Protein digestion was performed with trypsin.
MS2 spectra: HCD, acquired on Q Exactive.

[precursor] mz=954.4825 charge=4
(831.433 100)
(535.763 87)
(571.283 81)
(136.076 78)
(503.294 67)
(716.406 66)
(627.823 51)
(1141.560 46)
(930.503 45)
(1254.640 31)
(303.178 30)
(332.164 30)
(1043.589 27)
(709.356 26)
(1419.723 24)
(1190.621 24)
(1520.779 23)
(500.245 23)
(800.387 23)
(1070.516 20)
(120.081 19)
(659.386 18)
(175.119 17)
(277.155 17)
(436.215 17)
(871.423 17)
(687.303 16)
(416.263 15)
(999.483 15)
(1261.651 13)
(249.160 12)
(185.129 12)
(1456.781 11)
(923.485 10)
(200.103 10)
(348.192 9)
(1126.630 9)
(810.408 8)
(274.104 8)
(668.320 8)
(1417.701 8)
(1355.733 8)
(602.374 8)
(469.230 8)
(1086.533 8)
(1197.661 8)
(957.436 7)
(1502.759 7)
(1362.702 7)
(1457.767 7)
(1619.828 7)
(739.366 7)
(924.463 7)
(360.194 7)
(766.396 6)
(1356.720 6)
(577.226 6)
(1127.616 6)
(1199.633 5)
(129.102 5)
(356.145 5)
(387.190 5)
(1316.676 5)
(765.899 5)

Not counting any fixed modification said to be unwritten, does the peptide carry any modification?
Yes. On the peptide: oxidation on M3 and oxidation on M27.

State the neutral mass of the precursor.
That works out to 3813.901 Da: (m/z − 1.00728) × 4.

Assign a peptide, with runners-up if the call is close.
1) LAM[+15.9949]PEEIAQAALYLASDASSFVTGTAM[+15.9949]LVDGGVSIQR, 99%

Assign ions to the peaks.
120.081 = Imm-F | 136.076 = Imm-Y | 175.119 = y1 | 185.129 = b2 | 200.103 = int(AQ) | 249.160 = int(LY-CO) | 274.104 = int(ASD) | 277.155 = int(LY) | 303.178 = y2 | 332.164 = b3 | 348.192 = int(ALY) | 356.145 = int(PEE) | 360.194 = int(M[+15.9949]LV) | 387.190 = int(LASD) | 416.263 = y3 | 469.230 = int(PEEI) | 503.294 = y4 | 659.386 = y6 | 687.303 = b6 | 716.406 = y7 | 800.387 = b7 | 831.433 = y8 | 871.423 = b8 | 930.503 = y9 | 999.483 = b9 | 1043.589 = y10 | 1070.516 = b10 | 1126.630 = y11-CH4SO | 1141.560 = b11 | 1190.621 = y11 | 1197.661 = y12-CH4SO | 1254.640 = b12 | 1261.651 = y12 | 1355.733 = y14-CH4SO | 1362.702 = y13 | 1417.701 = b13 | 1419.723 = y14 | 1456.781 = y15-CH4SO | 1502.759 = y15-H2O | 1520.779 = y15 | 1619.828 = y16

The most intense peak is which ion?
Assignment for m/z 831.433: y8, i.e. the last 8 residues (DGGVSIQR), charge 1+.